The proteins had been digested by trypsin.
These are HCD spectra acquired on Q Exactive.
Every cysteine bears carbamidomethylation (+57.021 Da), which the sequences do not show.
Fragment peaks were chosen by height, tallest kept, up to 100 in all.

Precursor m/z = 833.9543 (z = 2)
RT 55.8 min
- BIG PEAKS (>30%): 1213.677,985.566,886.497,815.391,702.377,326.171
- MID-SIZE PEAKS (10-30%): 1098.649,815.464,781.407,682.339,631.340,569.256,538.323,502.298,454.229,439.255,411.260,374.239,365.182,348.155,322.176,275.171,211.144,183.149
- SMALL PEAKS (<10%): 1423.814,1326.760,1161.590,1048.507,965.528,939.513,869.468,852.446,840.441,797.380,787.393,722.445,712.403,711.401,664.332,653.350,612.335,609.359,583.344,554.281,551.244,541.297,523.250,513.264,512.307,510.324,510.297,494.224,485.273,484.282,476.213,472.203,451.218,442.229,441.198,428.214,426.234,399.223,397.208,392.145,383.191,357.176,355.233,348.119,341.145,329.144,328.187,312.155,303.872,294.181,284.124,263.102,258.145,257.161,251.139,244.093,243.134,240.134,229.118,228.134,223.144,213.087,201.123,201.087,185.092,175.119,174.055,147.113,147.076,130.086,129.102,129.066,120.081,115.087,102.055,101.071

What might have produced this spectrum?
AGDPLDLVALAEQVQK
ID confidence: firm

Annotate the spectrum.
a2 (101.071), immonium E (102.055), b2 (129.066), y1-18 (129.102), y1-17 (130.086), y1 (147.113), internal PL-28 (183.149), internal DP-28 (185.092), internal AE (201.087), internal LD-28 (201.123), internal PL (211.144), internal DP (213.087), internal QV (228.134), internal LD (229.118), b3 (244.093), y2-18 (257.161), y2-17 (258.145), y2 (275.171), internal DPL (326.171), internal DLV (328.187), internal AEQ (329.144), b4 (341.145), internal VALA (355.233), internal EQV (357.176), y3 (374.239), internal GDPL (383.191), internal DLVA (399.223), a5 (426.234), internal AEQV (428.214), internal PLDL (439.255), internal DPLD (441.198), internal LAEQ (442.229), b5 (454.229), y9-18^2 (484.282), y4-17 (485.273), y4 (502.298), internal PLDLV (538.323), b6-18 (551.244), b6 (569.256), internal PLDLVA (609.359), y5 (631.340), b7-18 (664.332), b7 (682.339), y6 (702.377), y13^2 (712.403), b8 (781.407), y7 (815.464), b9 (852.446), y8-17 (869.468), y8 (886.497), b10 (965.528), y9 (985.566), y10 (1098.649), y11 (1213.677), y12 (1326.760), y13 (1423.814)

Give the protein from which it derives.
Uncharacterized protein C1orf50 (C1orf50, Q9BV19), residues 50 to 65.

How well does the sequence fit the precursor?
The expected m/z is 833.9542, making the error +0.2 ppm.

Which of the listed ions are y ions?
y1, y2, y3, y4, y5, y6, y7, y8, y9, y10, y11, y12 and y13.

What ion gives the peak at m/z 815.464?
The peak at m/z 815.464 is assigned to y7, which represents the last 7 residues (LAEQVQK), charge 1+.